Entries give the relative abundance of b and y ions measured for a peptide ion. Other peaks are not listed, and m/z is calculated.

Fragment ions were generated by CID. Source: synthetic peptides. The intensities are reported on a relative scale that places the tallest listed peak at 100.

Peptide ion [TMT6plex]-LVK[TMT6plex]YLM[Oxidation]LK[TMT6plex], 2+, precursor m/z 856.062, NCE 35
[343.254, 30.13] b1
[375.243, 5.48] y4++
[376.276, 95.90] y1
[442.323, 34.25] b2
[456.775, 5.48] y5++
[481.826, 5.48] b4++
[489.360, 58.89] y2
[538.368, 10.96] b5++
[611.885, 20.54] b6++
[635.404, 21.92] y6++
[636.395, 31.52] y3
[668.427, 27.39] b7++
[684.938, 43.85] y7++
[749.479, 31.52] y4
[799.581, 100.00] b3
[912.543, 30.13] y5
[962.644, 39.72] b4
[1075.728, 52.05] b5
[1222.763, 21.92] b6
[1269.801, 31.52] y6
[1335.847, 39.72] b7
[1368.869, 24.66] y7

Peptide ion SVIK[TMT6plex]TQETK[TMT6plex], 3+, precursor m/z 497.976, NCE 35
[187.108, 10.00] b2
[188.642, 1.00] y1++
[239.165, 2.00] y2++
[300.192, 12.00] b3
[303.687, 2.00] y3++
[329.228, 20.00] b4++
[367.716, 9.00] y4++
[376.276, 33.01] y1
[379.752, 20.00] b5++
[418.240, 14.00] y5++
[443.782, 56.01] b6++
[477.323, 91.02] y2
[508.303, 15.00] b7++
[558.827, 15.00] b8++
[596.869, 56.01] y6++
[606.366, 100.00] y3
[653.411, 16.00] y7++
[657.450, 22.00] b4
[702.945, 2.00] y8++
[734.425, 17.00] y4
[758.497, 8.00] b5
[835.472, 7.00] y5
[886.556, 2.00] b6

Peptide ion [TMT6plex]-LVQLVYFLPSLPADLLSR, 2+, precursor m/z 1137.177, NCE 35
[343.254, 9.00] b1
[442.323, 8.00] b2
[486.280, 2.00] y9++
[488.319, 14.00] y4
[534.806, 2.00] y10++
[570.381, 26.00] b3
[591.348, 3.00] y11++
[603.346, 8.00] y5
[664.882, 3.00] y12++
[683.465, 100.00] b4
[746.414, 8.00] y13++
[771.436, 25.00] y7
[782.534, 41.99] b5
[852.490, 2.00] y15++
[884.520, 5.00] y8
[916.519, 5.00] y16++
[945.597, 41.99] b6
[966.054, 3.00] y17++
[971.552, 49.00] y9
[1068.605, 79.00] y10
[1092.666, 81.01] b7
[1181.689, 26.00] y11
[1205.750, 50.00] b8
[1302.802, 4.00] b9
[1328.757, 24.00] y12
[1491.821, 46.00] y13
[1502.918, 4.00] b11
[1590.889, 21.00] y14
[1599.971, 3.00] b12
[1703.973, 9.00] y15
[1786.035, 8.00] b14
[1832.032, 9.00] y16
[1899.119, 3.00] b15
[1931.100, 7.00] y17

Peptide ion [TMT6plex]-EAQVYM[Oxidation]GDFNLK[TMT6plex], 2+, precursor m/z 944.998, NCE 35
[359.213, 18.01] b1
[376.276, 24.00] y1
[430.250, 18.99] b2
[489.360, 13.00] y2
[558.308, 58.01] b3
[603.403, 12.00] y3
[657.377, 58.98] b4
[750.471, 100.00] y4
[820.440, 40.99] b5
[865.498, 8.00] y5
[922.520, 37.01] y6
[967.476, 8.00] b6
[1024.497, 3.00] b7
[1069.555, 12.00] y7
[1139.524, 42.99] b8
[1232.618, 29.00] y8
[1286.592, 4.00] b9
[1331.687, 11.00] y9
[1400.635, 5.00] b10
[1459.745, 4.00] y10
[1513.719, 10.00] b11
[1530.782, 9.00] y11

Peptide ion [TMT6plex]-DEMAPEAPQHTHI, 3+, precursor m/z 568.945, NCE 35
[269.161, 3.00] y2
[345.197, 5.00] b1
[366.693, 26.00] y6++
[370.208, 4.00] y3
[402.212, 22.00] y7++
[474.240, 6.00] b2
[507.267, 8.00] y4
[515.259, 38.99] y9++
[550.778, 5.00] y10++
[605.280, 18.01] b3
[616.298, 1.00] y11++
[635.326, 3.00] y5
[668.314, 6.00] b10++
[676.317, 100.00] b4
[680.819, 1.00] y12++
[718.838, 7.00] b11++
[732.379, 50.00] y6
[773.370, 2.00] b5
[787.367, 15.00] b12++
[803.416, 12.00] y7
[902.413, 27.00] b6
[932.458, 4.00] y8
[973.450, 15.00] b7
[1029.511, 6.00] y9

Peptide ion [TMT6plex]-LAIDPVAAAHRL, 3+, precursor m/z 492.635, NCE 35
[213.135, 2.00] y3++
[248.653, 4.00] y4++
[284.172, 8.00] y5++
[288.203, 5.00] y2
[319.690, 22.00] y6++
[343.254, 1.00] b1
[369.224, 4.00] y7++
[414.291, 4.00] b2
[417.751, 75.98] y8++
[425.262, 24.00] y3
[475.264, 6.00] y9++
[496.299, 3.00] y4
[527.375, 10.00] b3
[567.336, 42.99] y5
[594.851, 5.00] b10++
[638.373, 87.01] y6
[642.402, 100.00] b4
[737.442, 6.00] y7
[739.455, 21.00] b5
[834.494, 2.00] y8
[838.524, 14.00] b6
[909.561, 4.00] b7
[980.598, 1.00] b8

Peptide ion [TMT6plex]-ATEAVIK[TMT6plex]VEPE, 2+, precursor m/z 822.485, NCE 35
[301.207, 1.00] b1
[402.255, 1.00] b2
[531.298, 4.00] b3
[586.376, 17.00] b7++
[602.335, 4.00] b4
[621.861, 4.00] y9++
[635.910, 18.01] b8++
[700.432, 100.00] b9++
[701.403, 10.00] b5
[748.958, 2.00] b10++
[830.482, 3.00] y5
[943.566, 4.00] y6
[1042.635, 2.00] y7
[1113.672, 3.00] y8
[1171.745, 1.00] b7
[1242.714, 2.00] y9
[1270.813, 1.00] b8
[1343.762, 1.00] y10
[1399.856, 2.00] b9

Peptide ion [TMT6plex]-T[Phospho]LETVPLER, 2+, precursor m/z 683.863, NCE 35
[304.162, 2.00] y2
[357.711, 3.00] y6++
[411.184, 28.00] b1
[417.246, 4.00] y3
[514.298, 100.00] y4
[524.268, 6.00] b2
[613.367, 41.99] y5
[653.311, 39.99] b3
[714.414, 42.99] y6
[754.359, 6.00] b4
[843.457, 25.00] y7
[853.427, 22.00] b5
[950.480, 3.00] b6
[956.541, 81.98] y8
[1063.564, 4.00] b7
[1192.606, 18.01] b8

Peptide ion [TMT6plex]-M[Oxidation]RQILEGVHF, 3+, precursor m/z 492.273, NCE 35
[166.086, 1.00] y1
[303.145, 3.00] y2
[459.235, 1.00] y4
[471.756, 100.00] y8++
[508.792, 2.00] b6++
[537.302, 4.00] b7++
[586.837, 30.00] b8++
[588.278, 10.00] y5
[655.366, 10.00] b9++

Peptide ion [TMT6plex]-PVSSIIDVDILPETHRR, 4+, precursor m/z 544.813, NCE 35
[349.688, 1.10] y5++
[398.215, 10.99] y6++
[412.567, 7.69] y10+++
[426.291, 6.59] b2
[450.909, 9.89] y11+++
[454.757, 8.79] y7++
[488.604, 94.48] y12+++
[511.299, 24.17] y8++
[513.323, 6.59] b3
[526.298, 18.68] y13+++
[555.309, 2.20] y14+++
[568.812, 69.24] y9++
[569.327, 56.05] y4
[584.320, 4.39] y15+++
[600.355, 27.47] b4
[617.343, 1.10] y16+++
[618.346, 36.25] y10++
[675.860, 100.00] y11++
[713.440, 67.04] b5
[732.402, 70.31] y12++
[788.944, 5.49] y13++
[826.524, 5.49] b6
[832.460, 2.20] y14++
[941.551, 8.79] b7